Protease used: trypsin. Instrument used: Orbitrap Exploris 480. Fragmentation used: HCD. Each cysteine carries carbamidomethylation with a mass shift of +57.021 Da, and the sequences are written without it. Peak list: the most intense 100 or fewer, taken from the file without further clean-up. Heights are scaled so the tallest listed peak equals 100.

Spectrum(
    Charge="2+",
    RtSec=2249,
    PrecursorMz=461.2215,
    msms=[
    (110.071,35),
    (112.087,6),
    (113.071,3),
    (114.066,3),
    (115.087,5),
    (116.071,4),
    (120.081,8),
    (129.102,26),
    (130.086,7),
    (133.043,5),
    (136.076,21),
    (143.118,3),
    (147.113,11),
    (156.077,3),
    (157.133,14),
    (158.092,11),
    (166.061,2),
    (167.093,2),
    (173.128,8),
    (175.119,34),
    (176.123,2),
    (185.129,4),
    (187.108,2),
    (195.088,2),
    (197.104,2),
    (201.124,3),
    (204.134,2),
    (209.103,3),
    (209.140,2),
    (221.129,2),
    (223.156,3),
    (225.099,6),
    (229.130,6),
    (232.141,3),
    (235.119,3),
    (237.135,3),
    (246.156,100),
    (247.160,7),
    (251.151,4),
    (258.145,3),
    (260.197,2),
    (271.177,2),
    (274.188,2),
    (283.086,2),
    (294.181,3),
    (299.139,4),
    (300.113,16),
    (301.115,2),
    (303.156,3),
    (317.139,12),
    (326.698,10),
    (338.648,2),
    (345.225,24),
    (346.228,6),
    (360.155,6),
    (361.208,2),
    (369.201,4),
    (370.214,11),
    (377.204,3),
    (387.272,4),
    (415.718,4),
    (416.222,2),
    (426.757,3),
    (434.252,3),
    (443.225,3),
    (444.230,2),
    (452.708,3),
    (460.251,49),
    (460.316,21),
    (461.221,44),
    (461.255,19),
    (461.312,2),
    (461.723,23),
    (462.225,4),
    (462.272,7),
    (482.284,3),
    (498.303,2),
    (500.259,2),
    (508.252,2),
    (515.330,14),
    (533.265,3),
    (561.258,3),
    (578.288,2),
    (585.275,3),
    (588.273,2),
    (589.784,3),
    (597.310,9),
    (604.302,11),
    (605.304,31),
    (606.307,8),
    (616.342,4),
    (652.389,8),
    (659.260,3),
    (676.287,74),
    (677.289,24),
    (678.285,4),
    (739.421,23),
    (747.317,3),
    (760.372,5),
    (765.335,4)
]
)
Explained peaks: y1 +R 175.119, y2 +A 246.156, y4 +FD 508.252, y5 +P 605.304, y5²⁺ 303.156, b2 +CR 317.139, b4 +PF 561.258, b5 +D 676.287, b5²⁺ 338.648, y1-NH3 158.092, y2-NH3 229.130, y5-NH3 588.273, b2-NH3 300.113, b5-NH3 659.260, a1 133.043, a4 533.265, precursor-NH3²⁺ 452.708, precursor²⁺ 461.221, int. PFD 360.155, immonium R-NH3 112.087, immonium F 120.081, y1 isotope 176.123, y2 isotope 247.160, b2-NH3 isotope 301.115, precursor²⁺ isotope 461.723, precursor²⁺ 2nd isotope 462.225, y5 isotope 606.307, b5 isotope 677.289
Hits:
1. CRPFDAR [95%]
Mods: only the fixed ones
Elemental formula: C38H60N14O11S
Monoisotopic mass: 920.4287 Da
Precursor error: -0.2 ppm
Matched intensity: 48%
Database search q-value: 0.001
Order taken from the database: C1-R2